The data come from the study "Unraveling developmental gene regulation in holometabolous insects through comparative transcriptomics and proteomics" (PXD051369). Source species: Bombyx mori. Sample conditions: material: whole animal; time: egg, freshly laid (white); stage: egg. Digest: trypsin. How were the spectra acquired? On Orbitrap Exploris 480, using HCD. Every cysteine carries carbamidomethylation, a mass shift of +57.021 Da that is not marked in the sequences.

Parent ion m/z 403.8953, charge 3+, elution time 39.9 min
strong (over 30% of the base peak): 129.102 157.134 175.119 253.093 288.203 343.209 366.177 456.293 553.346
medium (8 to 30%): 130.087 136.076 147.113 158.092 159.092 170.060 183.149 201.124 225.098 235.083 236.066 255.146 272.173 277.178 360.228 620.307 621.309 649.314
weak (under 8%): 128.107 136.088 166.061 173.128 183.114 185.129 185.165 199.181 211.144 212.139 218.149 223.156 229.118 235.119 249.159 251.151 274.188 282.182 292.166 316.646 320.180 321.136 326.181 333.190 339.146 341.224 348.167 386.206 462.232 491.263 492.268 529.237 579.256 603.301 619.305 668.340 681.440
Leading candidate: DHIYKPLAPR [confident, 99%]
Modified residues: none | Molecular formula: C56H88N16O14 | Precursor mass error: -2.1 ppm | Explained intensity: 58% | Cleavages seen: 8 of 9 | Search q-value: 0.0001 | Organism: Bombyx mori | Observed mass: 1208.664 Da
Identified fragments: b(2) at 253.093, y(5) at 553.346, y(1) at 175.119, y(4) at 456.293, b(3) at 366.177, y(3) at 343.209, int LA-CO at 157.134, y(5)^2 at 277.178, Imm-Y at 136.076, y(2) at 272.173, y(2)-NH3 at 255.146, a(2) at 225.098, int PL-CO at 183.149, b(2)-H2O at 235.083, y(1)-NH3 at 158.092, int YK at 292.166, int PL at 211.144, b(4) at 529.237, y(6) at 681.440, int HI at 251.151, int LA at 185.129, y(3)-NH3 at 326.181, int HI-CO at 223.156, b(3)-H2O at 348.167, int PLA at 282.182, y(6)^2 at 341.224